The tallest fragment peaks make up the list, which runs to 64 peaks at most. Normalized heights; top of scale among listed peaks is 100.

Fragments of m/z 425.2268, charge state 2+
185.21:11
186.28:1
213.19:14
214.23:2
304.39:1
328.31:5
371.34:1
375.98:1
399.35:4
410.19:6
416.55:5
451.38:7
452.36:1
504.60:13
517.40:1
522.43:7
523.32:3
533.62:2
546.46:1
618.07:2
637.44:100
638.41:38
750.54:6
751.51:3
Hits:
1. VLDAFER (secure, 99%)
Modifications: none | Chemical formula: C38H60N10O12 | Theoretical neutral mass: 848.4392 Da | Error: -0.2 ppm | Intensity explained: 88% | Bonds covered: 5 of 6 | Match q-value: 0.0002 | Precursor neutral mass: 848.439 Da | Order not fixed by the main ion series: E6-R7
Ions assigned: 185.21 [a2], 213.19 [b2], 304.39 [y2], 328.31 [b3], 399.35 [b4], 416.55 [parent-H2O++], 451.38 [y3], 452.36 [y3 isotope], 522.43 [y4], 523.32 [y4 isotope], 546.46 [b5], 637.44 [y5], 638.41 [y5 isotope], 750.54 [y6], 751.51 [y6 isotope]

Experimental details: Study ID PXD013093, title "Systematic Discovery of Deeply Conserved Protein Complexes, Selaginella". The specimen is from Selaginella moellendorffii. Experimental condition: run type: fraction series; material: green tissue; extract: native protein extract, size exclusion chromatography; fraction: SEC fraction 05. Digestion of the proteins employed trypsin. MS used: Orbitrap Fusion Lumos. Fragment masses are of low resolution, good to about 0.5 m/z.